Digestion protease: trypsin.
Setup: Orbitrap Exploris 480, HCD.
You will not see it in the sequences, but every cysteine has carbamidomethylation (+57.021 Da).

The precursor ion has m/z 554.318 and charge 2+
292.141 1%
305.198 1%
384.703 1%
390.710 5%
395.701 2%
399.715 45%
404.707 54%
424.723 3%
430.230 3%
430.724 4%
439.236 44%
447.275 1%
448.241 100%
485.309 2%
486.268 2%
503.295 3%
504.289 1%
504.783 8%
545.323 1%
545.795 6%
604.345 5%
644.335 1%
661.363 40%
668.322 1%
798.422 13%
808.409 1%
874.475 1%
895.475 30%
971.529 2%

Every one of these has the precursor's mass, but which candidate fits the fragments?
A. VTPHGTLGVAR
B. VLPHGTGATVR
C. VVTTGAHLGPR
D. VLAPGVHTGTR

The answer is VLPHGTGATVR, option B.

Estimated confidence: 0.99
Peak labels: int PHG (292.141), y8-H2O++ (390.710), y8++ (399.715), y9-H2O++ (439.236), b4 (447.275), y9++ (448.241), y5-NH3 (486.268), y5 (503.295), b5 (504.289), y10++ (504.783), y6 (604.345), y7-NH3 (644.335), y7 (661.363), y8 (798.422), y9 (895.475)